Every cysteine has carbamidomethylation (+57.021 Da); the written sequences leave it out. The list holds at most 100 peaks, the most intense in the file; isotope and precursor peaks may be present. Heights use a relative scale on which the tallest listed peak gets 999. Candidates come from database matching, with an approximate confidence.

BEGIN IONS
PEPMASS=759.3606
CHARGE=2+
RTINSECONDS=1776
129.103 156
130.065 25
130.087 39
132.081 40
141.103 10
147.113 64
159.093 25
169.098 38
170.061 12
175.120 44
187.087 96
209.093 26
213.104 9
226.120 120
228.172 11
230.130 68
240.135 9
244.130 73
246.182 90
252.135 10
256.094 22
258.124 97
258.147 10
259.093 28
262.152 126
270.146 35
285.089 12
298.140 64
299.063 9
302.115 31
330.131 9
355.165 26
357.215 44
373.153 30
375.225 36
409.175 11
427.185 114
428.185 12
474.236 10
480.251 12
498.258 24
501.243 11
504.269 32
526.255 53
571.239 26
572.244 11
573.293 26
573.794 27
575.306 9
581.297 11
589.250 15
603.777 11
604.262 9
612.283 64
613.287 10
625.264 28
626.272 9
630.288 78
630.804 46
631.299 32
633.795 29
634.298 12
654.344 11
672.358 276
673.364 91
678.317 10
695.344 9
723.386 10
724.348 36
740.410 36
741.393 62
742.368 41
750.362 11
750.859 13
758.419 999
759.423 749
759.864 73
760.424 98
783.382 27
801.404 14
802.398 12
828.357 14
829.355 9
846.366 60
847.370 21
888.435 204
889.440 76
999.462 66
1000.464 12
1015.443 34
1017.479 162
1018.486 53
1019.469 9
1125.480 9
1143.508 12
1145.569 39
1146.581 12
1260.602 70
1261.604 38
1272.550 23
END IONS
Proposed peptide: AWDKESEPAEEVK
Certainty: 99%
PTMs: none | Formula: C66H100N16O25 | Precursor error: +1.4 ppm | Matched intensity: 47% | Bonds covered: 11 of 12 | Organism: Homo sapiens | Observed mass: 1516.707 Da | Residues whose order the peaks leave open: A1-W2
Fragment ions: y1-H2O at 129.103, y1-NH3 at 130.087, int(PA-CO) at 141.103, y1 at 147.113, imm(W) at 159.093, int(PA) at 169.098, y2-H2O at 228.172, a2 at 230.130, int(KE-H2O) at 240.135, int(DK) at 244.130, y2 at 246.182, b2 at 258.124, int(KE) at 258.147, int(EE) at 259.093, int(EPA) at 298.140, int(WD) at 302.115, int(AEE) at 330.131, y3-H2O at 357.215, b3 at 373.153, y3 at 375.225, int(EPAE) at 427.185, int(EPAE) isotope at 428.185, b4 at 501.243, y4 at 504.269, int(PAEEV) at 526.255, y10²⁺ at 573.293, y10²⁺ isotope at 573.794, y5 at 575.306, b5-H2O at 612.283, b5-H2O isotope at 613.287, b5 at 630.288, y11²⁺ at 630.804, y6-H2O at 654.344, y6 at 672.358, y6 isotope at 673.364, parent-H2O²⁺ at 750.362, parent-H2O²⁺ isotope at 750.859, y7 at 801.404, b7-H2O at 828.357, b7-H2O isotope at 829.355, b7 at 846.366, b7 isotope at 847.370, y8 at 888.435, y8 isotope at 889.440, y9-H2O at 999.462, y9-H2O isotope at 1000.464, y9 at 1017.479, y9 isotope at 1018.486, b10-H2O at 1125.480, b10 at 1143.508, y10 at 1145.569, y10 isotope at 1146.581, y11 at 1260.602, y11 isotope at 1261.604, b11 at 1272.550

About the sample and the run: The sample was sourced from Homo sapiens. Protease for the digest: trypsin. Fragmentation used: HCD.